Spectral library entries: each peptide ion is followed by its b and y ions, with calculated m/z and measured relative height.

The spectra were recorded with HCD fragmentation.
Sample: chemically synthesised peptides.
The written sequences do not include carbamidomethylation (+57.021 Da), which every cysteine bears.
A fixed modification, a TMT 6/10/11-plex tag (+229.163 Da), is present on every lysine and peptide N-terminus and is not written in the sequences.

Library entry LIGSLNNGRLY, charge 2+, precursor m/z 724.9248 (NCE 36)
182.081   6 [y1]
295.165   10 [y2]
343.254   83 [b1]
451.266   3 [y3]
456.338   38 [b2]
508.288   10 [y4]
513.360   20 [b3]
577.846   63 [b9(2+)]
600.392   38 [b4]
622.331   7 [y5]
634.388   10 [b10(2+)]
713.476   30 [b5]
736.374   12 [y6]
827.519   30 [b6]
849.458   11 [y7]
936.490   15 [y8]
941.562   13 [b7]
993.511   83 [y9]
998.583   18 [b8]
1106.595   100 [y10]

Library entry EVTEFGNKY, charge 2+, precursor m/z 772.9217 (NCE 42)
359.213   100 [b1]
458.281   39 [b2]
539.339   16 [y2]
559.329   29 [b3]
653.382   9 [y3]
682.385   2 [b8(2+)]
688.371   48 [b4]
710.403   21 [y4]
835.440   14 [b5]
857.472   18 [y5]
892.461   11 [b6]
986.514   7 [y6]
1006.504   12 [b7]
1087.562   9 [y7]
1186.631   4 [y8]

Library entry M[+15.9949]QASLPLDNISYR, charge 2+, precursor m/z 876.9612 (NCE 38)
175.119   37 [y1]
338.182   9 [y2]
377.206   10 [b1]
425.214   10 [y3]
489.256   1 [y8(2+)]
505.264   4 [b2]
538.298   7 [y4]
576.301   5 [b3]
652.341   100 [y5]
663.333   9 [b4]
767.368   6 [y6]
776.417   12 [b5]
880.452   2 [y7]
977.505   30 [y8]
986.554   1 [b7]
1090.589   8 [y9]
1101.581   2 [b8]
1177.621   10 [y10]
1215.624   2 [b9]
1248.658   10 [y11]
1376.717   7 [y12]

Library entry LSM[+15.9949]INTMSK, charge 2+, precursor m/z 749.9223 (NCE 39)
343.254   100 [b1]
376.276   45 [y1]
430.286   52 [b2]
463.308   48 [y2]
577.322   13 [b3]
594.348   35 [y3]
690.406   25 [b4]
695.396   28 [y4]
804.449   3 [b5]
809.439   33 [y5]
905.496   5 [b6]
922.523   15 [y6]
1036.537   3 [b7]
1123.569   2 [b8]
1156.590   2 [y8]

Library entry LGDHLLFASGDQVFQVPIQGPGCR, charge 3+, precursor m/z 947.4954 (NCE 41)
175.119   12 [y1]
326.684   96 [b4(2+)]
335.150   2 [y2]
343.254   7 [b1]
383.226   96 [b5(2+)]
400.276   5 [b2]
439.768   61 [b6(2+)]
442.724   1 [y8(2+)]
489.224   14 [y4]
513.303   27 [b7(2+)]
515.303   92 [b3]
546.245   24 [y5]
548.821   16 [b8(2+)]
592.337   4 [b9(2+)]
620.848   2 [b10(2+)]
652.362   100 [b4]
674.304   14 [y6]
678.361   19 [b11(2+)]
679.356   6 [y12(2+)]
742.391   10 [b12(2+)]
743.385   4 [y13(2+)]
765.446   48 [b5]
787.388   6 [y7]
791.925   2 [b13(2+)]
878.530   35 [b6]
884.441   85 [y8]
983.509   15 [y9]
1025.598   15 [b7]
1096.635   7 [b8]
1111.568   7 [y10]
1183.667   1 [b9]
1258.636   15 [y11]
1355.716   6 [b11]
1357.704   5 [y12]
1483.774   1 [b12]
1485.763   2 [y13]

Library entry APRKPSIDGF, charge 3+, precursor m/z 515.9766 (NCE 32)
166.086   100 [y1]
223.108   60 [y2]
277.684   20 [b3(2+)]
301.207   60 [b1]
456.313   80 [b4(2+)]
623.361   100 [y9(2+)]
635.304   60 [y6]
662.411   60 [b8(2+)]
690.922   40 [b9(2+)]